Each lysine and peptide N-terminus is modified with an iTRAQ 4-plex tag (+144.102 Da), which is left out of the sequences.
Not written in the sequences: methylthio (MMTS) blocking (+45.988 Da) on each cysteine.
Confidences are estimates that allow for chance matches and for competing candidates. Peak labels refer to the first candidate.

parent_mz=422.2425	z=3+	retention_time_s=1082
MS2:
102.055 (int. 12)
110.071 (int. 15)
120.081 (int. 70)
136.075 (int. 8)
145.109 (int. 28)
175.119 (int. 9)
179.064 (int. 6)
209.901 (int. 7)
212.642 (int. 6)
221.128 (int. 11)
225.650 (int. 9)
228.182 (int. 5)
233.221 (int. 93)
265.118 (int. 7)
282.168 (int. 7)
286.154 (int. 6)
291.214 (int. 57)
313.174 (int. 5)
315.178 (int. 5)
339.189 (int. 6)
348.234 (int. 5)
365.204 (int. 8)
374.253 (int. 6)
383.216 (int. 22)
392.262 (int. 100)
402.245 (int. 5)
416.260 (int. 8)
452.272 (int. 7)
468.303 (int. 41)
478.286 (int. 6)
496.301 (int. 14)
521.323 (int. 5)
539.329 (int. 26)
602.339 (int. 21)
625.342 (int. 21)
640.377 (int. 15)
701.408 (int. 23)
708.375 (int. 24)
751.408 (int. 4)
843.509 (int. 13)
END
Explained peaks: 291.214 y1, 392.262 y2, 539.329 y3, 640.377 y4, 282.168 b1, 383.216 b2, 496.301 b3, 625.342 b4, 313.174 b4++, 374.253 y2-H2O, 521.323 y3-H2O, 751.408 y5-H2O, 365.204 b2-H2O, 478.286 b3-H2O, 708.375 b5-H2O, 468.303 a3, 102.055 Imm-E, 110.071 Imm-H, 120.081 Imm-F, 145.109 whole tag
Leading candidate: HTIETFTK - 99%
Mods: only the fixed ones; Elemental formula: C52[13C]6H93N13[15N]2O16; Intensity explained: 65%; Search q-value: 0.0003; Protein match: Mitochondrial ATP synthase (TRITD_6Av1G024940, A0A9R0XUZ8); Organism: Triticum turgidum

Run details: Species in the dataset: Triticum aestivum and Triticum turgidum subsp. durum. Amylase/trypsin inhibitors (ATIs) were silenced in common wheat (Bobwhite, by RNAi) and durum wheat (Svevo, by CRISPR-Cas9 editing), and controls and silenced lines were compared by several LC-MS/MS quantitation approaches. In this iTRAQ dataset each durum or common wheat repetition combined the control cultivar (two channels) and one silenced line (two channels) in a 4-plex, fractionated into 12 high-pH fractions. The sample: material: wholemeal flour (grain); extract: total extractable protein (50% 1-propanol, Tris-HCl, DTT), tryptic peptides; itraq mix: control cultivar (114, 116) and ATI-silenced line (115, 117). The protease here was trypsin. Source instrument: Q Exactive HF.